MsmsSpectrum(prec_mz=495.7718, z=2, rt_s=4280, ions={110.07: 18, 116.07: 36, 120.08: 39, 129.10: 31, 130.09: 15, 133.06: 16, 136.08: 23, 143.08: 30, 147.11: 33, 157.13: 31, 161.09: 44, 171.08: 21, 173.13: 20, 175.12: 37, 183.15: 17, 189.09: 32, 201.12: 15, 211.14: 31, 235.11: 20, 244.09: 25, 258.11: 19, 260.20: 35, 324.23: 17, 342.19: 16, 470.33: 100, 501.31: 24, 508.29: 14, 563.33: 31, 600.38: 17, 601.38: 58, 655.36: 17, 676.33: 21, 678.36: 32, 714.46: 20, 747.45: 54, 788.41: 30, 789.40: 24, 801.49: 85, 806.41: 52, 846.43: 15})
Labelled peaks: 175.12 [y1 +R] | 563.33 [y4 +FLQ] | 678.36 [y5 +D] | 806.41 [y6 +Q] | 788.41 [y6-H2O] | 789.40 [y6-NH3] | 157.13 [a2] | 120.08 [immonium F]
Candidates, best first:
1) ALQDFLQR 98%
Modifications: none
Explained intensity: 23%
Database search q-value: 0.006
Protein: 6-phosphofructo-2-kinase domain-containing protein (g.42251, A0A1B6FZV5)
Position in protein: 208-215
Measured neutral mass: 989.529 Da
Order taken from the database: A1-L2, F5-Q7

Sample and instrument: Experimental condition: organism: Cuerna striata; material: spermatostyles (pooled from several males); extract: SDS-PAGE gel slice, in-gel tryptic digest; fraction: gel slice 4. Enzyme used for proteolysis: trypsin. Measurements were performed with Orbitrap Fusion Lumos as the instrument.